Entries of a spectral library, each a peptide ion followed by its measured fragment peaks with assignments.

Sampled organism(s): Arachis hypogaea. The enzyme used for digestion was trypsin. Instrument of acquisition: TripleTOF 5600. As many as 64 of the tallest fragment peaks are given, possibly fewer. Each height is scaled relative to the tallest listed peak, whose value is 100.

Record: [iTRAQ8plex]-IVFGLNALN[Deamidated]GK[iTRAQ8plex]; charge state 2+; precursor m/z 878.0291
141.10 20
143.11 46
145.11 26
147.11 20
201.18 70
215.11 17
219.20 67
243.10 17
251.15 18
259.10 94
305.21 44
362.24 26
390.31 21 a1
404.28 17
405.19 15
418.29 100 b1
451.30 26
451.32 37 y1
475.34 18
476.23 16
488.26 41
503.25 18
508.33 94 y2
508.36 41
517.36 65 b2
563.32 17
579.37 17
622.40 30
623.36 69 y3
660.33 18
660.36 24
664.44 21 b3
721.44 21
723.43 18
733.45 44
736.44 22 y4
750.43 16
806.46 15
816.43 19
835.54 17
837.49 24
908.55 17
936.55 37
948.58 22 b6
948.61 22
1007.56 16
1008.60 27
1010.54 19
1019.56 26
1019.63 21 b7
1076.60 26
1091.65 21 y8
1094.60 20
1095.59 30
1133.70 20
1238.70 24 y9
1238.73 24
1247.70 48
1337.79 35 y10
1450.80 32
1450.87 46
1495.87 16
1496.84 26
1737.07 20
Match confidence: 99%

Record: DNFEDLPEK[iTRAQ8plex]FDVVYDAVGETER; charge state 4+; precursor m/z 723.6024
136.08 26 immonium Y
143.12 6
145.10 5
145.11 5
175.12 13 y1
185.06 9
199.11 4
201.18 10
202.09 8
213.05 5 b2-NH3
219.19 11
230.08 28 b2
231.10 5 internal-ET
259.10 7
263.11 7
279.10 12 internal-YD
288.12 5
298.14 5
305.21 9
326.14 6
332.13 7
350.14 5 internal-YDA
377.14 8 b3
378.17 10
388.28 4
392.15 12 internal-FED
405.20 5 y3
405.22 12
451.31 14
461.17 5
489.16 5 b4-NH3
534.24 9 y4
574.24 5 y5-NH3
574.26 5
586.17 7
591.27 100 y5
591.31 8
604.19 9 b5-NH3
621.21 7 b5
659.40 11 internal-PEK[iTRAQ8plex]
659.41 5
690.32 12
690.34 19 y6
690.36 19
695.41 8
734.27 5
734.30 6 b6
751.39 6
761.38 34 y7
876.38 8
876.41 24 y8
876.43 6
921.48 23
921.51 16
921.52 12
1020.57 15
1020.60 6
1039.43 7
1039.46 7 y9
1039.48 14
1039.50 8
1119.65 9
1149.62 5
1397.74 5
Match confidence: 99%